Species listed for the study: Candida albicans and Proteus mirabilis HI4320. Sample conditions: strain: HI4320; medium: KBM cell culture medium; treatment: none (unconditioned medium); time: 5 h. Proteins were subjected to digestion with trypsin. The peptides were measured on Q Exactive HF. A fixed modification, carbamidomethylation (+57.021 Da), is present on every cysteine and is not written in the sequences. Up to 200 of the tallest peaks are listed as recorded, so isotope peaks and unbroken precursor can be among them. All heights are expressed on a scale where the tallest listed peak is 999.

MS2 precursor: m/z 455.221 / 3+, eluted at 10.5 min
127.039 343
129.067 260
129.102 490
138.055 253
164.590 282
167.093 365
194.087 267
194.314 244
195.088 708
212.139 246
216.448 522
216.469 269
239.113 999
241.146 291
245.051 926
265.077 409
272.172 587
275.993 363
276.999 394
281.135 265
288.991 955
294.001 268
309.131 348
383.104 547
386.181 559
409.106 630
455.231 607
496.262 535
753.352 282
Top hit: THFPQQESHPR, firm
Modified residues: none | Formula: C59H86N20O18 | Bond coverage: 4 of 10 | Species: Proteus mirabilis | Measured neutral mass: 1362.641 Da | Order not shown by the fragments: T1-H2, P4-E7, S8-H9, P10-R11
Fragment matches: y2 = 272.17, y4 = 496.26, b2 = 239.11, b3 = 386.18